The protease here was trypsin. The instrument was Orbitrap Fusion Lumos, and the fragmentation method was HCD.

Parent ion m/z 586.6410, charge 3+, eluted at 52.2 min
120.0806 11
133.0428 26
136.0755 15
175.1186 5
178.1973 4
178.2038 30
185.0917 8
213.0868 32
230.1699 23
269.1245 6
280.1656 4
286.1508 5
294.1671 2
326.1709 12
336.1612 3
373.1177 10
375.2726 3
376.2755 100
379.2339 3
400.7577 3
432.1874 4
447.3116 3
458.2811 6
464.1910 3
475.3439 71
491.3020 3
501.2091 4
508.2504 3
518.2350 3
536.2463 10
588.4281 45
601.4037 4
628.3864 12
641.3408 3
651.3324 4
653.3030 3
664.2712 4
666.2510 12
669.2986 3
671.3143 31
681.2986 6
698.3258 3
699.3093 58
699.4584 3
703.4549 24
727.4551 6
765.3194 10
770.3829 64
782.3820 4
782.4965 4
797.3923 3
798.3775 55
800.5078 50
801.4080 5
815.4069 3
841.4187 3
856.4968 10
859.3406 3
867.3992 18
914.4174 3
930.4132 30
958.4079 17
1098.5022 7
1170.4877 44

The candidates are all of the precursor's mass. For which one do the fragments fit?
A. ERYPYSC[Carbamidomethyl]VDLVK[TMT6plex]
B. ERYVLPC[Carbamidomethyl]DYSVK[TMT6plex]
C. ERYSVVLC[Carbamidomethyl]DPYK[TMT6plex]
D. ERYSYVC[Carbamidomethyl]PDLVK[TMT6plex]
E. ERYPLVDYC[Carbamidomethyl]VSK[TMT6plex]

D, peptide ERYSYVC[Carbamidomethyl]PDLVK[TMT6plex]. Looking at matched b and y ions, we get 6 for A, 3 for B, 3 for C, 12 for D and 2 for E.

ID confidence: high, 99%
Matched peaks:
133.0428 → Imm-C(cam)
136.0755 → Imm-Y
185.0917 → int(PD-CO)
213.0868 → int(PD)
230.1699 → intact tag
269.1245 → b2-NH3
286.1508 → b2
326.1709 → int(PDL)
373.1177 → int(C[Carbamidomethyl]PD)
376.2755 → y1
400.7577 → y5^2
432.1874 → b3-NH3
475.3439 → y2
508.2504 → a4
518.2350 → b4-H2O
536.2463 → b4
588.4281 → y3
671.3143 → a5
681.2986 → b5-H2O
699.3093 → b5
703.4549 → y4
770.3829 → a6
782.4965 → y5-H2O
798.3775 → b6
800.5078 → y5
930.4132 → a7
958.4079 → b7
1170.4877 → b9